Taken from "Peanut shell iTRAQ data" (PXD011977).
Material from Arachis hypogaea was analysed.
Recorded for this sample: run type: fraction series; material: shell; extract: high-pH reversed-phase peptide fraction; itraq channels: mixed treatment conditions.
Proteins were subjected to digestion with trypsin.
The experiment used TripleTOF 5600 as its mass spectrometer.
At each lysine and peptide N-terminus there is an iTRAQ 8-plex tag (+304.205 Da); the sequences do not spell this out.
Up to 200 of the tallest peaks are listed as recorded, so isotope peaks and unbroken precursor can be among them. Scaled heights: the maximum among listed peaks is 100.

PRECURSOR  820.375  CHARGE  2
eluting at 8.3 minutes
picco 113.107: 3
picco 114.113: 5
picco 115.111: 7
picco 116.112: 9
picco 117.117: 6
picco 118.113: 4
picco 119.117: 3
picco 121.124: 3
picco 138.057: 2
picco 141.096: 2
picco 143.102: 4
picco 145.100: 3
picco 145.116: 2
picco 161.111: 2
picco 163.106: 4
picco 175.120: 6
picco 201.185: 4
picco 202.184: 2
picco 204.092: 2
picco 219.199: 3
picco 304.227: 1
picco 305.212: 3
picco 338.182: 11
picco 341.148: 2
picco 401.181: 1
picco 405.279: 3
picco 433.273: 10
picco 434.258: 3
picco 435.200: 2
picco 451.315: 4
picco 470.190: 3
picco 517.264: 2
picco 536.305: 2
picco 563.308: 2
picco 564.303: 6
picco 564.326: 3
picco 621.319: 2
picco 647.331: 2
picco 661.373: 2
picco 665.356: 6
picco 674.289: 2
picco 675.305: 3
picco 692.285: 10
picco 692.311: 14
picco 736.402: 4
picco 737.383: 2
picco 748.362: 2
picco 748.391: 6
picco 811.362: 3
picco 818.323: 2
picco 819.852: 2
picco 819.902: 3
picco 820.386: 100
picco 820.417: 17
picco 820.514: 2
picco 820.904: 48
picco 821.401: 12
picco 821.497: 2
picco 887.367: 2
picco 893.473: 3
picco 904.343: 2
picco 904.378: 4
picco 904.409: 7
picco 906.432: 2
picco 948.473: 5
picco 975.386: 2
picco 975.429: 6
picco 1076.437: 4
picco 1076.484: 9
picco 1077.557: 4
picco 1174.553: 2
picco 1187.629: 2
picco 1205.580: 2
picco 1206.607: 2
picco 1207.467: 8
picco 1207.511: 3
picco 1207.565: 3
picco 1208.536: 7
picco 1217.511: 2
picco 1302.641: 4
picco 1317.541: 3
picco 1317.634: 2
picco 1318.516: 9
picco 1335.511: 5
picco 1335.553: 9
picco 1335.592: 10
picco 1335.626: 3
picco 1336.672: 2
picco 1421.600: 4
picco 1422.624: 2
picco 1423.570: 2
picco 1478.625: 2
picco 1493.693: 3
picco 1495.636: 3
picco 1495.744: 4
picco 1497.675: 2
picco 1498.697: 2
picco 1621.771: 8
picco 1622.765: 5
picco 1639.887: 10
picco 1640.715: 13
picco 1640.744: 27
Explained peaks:
692.311 → y5
433.273 → b1
1076.484 → y9
116.112 → reporter ion
115.111 → reporter ion
665.356 → b3
564.303 → b2
975.429 → y8
175.120 → y1
117.117 → reporter ion
114.113 → reporter ion
948.473 → b6
904.378 → y7
118.113 → reporter ion
736.402 → b4
119.117 → reporter ion
1207.511 → y10
113.107 → reporter ion
305.212 → whole tag
405.279 → a1
470.190 → int. PDQE
435.200 → y3
887.367 → y7-NH3
1205.580 → b8
674.289 → y5-H2O
341.148 → int. PDQ
Match: QMTAPDQEMER (prob. 0.99)
Mods: only the fixed ones
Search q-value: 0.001
Protein: MI domain-containing protein (Ahy_A01g001384, A0A445EN38)
Location: 328-338
Precursor neutral mass: 1638.735 Da
Order not shown by the fragments: P5-D6, Q7-E8, M9-E10